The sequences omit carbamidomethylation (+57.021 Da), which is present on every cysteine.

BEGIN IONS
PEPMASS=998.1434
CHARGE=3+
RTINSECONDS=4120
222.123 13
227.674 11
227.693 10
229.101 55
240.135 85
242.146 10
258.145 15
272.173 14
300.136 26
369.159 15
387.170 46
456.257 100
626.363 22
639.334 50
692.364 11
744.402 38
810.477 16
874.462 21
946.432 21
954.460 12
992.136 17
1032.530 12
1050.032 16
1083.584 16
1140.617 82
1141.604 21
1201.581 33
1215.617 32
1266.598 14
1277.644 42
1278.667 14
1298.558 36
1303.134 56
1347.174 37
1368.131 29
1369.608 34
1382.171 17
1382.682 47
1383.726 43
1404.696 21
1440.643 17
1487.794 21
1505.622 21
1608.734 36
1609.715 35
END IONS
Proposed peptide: EKGFEGMDTYSPYPLHGGSEALGLPPSR (confidence 0.90)
Mods: none | Chemical formula: C133H198N34O43S | Mass error: +0.4 ppm | Cleavages seen: 11 of 27 | Protein: Iron ABC transporter (MXAN_6081, Q1CZF7) | Position in protein: 29-56 | Neutral mass: 2991.408 Da
Marked peaks:
240.135,b2-18
258.145,b2
456.257,y4
626.363,y6
639.334,y13^2+
744.402,y15^2+
810.477,y8
874.462,y17^2+
946.432,b17-18^2+
992.136,prec-18^3+
1050.032,y20^2+
1083.584,y11
1140.617,y12
1201.581,y23^2+
1277.644,y13
1368.131,y26^2+
1487.794,y15
1505.622,b13

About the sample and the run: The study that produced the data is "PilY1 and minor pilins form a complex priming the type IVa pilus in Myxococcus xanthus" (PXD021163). Derived from Myxococcus xanthus DK 1622. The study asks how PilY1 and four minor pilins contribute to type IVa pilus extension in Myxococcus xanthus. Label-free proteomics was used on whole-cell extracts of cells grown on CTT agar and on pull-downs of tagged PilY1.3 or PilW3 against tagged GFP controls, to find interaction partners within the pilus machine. The sample: strain: DK1622 derivative. Proteins were cut into peptides with trypsin. Run on Q Exactive.